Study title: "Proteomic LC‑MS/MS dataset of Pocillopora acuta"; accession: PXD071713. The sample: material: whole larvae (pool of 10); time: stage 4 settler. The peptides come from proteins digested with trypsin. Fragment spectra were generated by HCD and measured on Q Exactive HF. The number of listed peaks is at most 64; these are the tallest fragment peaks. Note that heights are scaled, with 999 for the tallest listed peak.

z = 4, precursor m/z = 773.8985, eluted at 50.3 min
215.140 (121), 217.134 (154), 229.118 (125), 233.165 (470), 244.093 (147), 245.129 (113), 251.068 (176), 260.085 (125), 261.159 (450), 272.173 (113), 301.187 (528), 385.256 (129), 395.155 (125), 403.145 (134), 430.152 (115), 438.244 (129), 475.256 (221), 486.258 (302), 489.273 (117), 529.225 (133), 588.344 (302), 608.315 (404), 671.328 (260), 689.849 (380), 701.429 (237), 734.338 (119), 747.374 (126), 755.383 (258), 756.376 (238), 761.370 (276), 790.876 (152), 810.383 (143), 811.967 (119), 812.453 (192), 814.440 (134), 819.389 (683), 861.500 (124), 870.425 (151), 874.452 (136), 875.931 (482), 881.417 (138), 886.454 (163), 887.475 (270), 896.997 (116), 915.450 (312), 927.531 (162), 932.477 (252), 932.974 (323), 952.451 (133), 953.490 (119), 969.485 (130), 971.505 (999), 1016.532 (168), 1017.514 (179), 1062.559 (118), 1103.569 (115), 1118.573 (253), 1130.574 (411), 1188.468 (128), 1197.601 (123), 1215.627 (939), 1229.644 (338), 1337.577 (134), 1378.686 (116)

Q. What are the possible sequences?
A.
- FLVDIIGEENVLLGSDYPFPLGEHHPGK - 0.99

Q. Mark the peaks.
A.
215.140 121 ?
217.134 154 PF-CO internal
229.118 125 DI internal
233.165 470 a2
244.093 147 EN internal
245.129 113 PF internal
251.068 176 ?
260.085 125 ?
261.159 450 b2
272.173 113 ?
301.187 528 y3
385.256 129 ?
395.155 125 ?
403.145 134 ?
430.152 115 ?
438.244 129 y4
475.256 221 b4
486.258 302 y9^2
489.273 117 ?
529.225 133 ?
588.344 302 b5
608.315 404 y11^2
671.328 260 PLGEHH internal
689.849 380 y12^2
701.429 237 b6
734.338 119 ?
747.374 126 ?
755.383 258 ?
756.376 238 ?
761.370 276 y7
790.876 152 y14^2
810.383 143 y15-H2O^2
811.967 119 ?
812.453 192 ?
814.440 134 ?
819.389 683 y15^2
861.500 124 ?
870.425 151 ?
874.452 136 y8
875.931 482 y16^2
881.417 138 ?
886.454 163 ?
887.475 270 b8
896.997 116 ?
915.450 312 ?
927.531 162 ?
932.477 252 y17^2
932.974 323 y17^2 M+1
952.451 133 ?
953.490 119 y9-H2O
969.485 130 ?
971.505 999 y9
1016.532 168 b9
1017.514 179 ?
1062.559 118 ?
1103.569 115 ?
1118.573 253 y10
1130.574 411 b10
1188.468 128 ?
1197.601 123 y11-H2O
1215.627 939 y11
1229.644 338 b11
1337.577 134 ?
1378.686 116 y12

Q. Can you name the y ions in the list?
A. y3, y4, y7, y8, y9, y10, y11, y12, y14, y15, y16 and y17.

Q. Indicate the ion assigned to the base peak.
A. Peak at m/z 971.505, assigned y9: the last 9 residues (PLGEHHPGK), charge 1+.

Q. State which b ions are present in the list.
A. b2, b4, b5, b6, b8, b9, b10 and b11.

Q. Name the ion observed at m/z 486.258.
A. The peak at m/z 486.258 belongs to y9^2, i.e. the last 9 residues (PLGEHHPGK), charge 2+.